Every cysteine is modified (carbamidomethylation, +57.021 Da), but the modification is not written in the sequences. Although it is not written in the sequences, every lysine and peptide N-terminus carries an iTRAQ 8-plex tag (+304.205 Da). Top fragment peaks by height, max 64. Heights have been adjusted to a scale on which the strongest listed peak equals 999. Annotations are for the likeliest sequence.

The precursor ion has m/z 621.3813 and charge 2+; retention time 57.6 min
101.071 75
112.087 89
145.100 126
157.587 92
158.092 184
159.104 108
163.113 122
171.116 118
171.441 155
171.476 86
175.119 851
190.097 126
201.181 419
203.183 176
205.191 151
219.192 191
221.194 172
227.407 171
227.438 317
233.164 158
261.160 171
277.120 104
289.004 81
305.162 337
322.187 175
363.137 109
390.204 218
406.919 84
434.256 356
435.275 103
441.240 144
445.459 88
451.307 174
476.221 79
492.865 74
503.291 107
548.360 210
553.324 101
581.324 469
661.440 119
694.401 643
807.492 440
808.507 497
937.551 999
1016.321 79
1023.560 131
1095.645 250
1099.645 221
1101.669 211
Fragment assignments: 175.119 is y1 +R | 322.187 is y2 +F | 435.275 is y3 +I | 548.360 is y4 +L | 661.440 is y5 +L | 808.507 is y6 +F | 434.256 is b1 +E | 581.324 is b2 +F | 694.401 is b3 +L | 807.492 is b4 +L | 158.092 is y1-NH3 | 305.162 is y2-NH3 | 553.324 is a2 | 233.164 is internal FL-CO | 261.160 is internal FL | 112.087 is imm R-NH3
Best hit: EFLLIFR (high, 99%)
PTMs: only the fixed ones; Monoisotopic mass: 1240.7486 Da; Matched intensity: 46%; Stretches of unproven order: none

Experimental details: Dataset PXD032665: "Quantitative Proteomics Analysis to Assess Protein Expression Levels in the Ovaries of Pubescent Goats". Taxon: Capra hircus. Proteins were cut into peptides with trypsin. Data acquired on Q Exactive HF.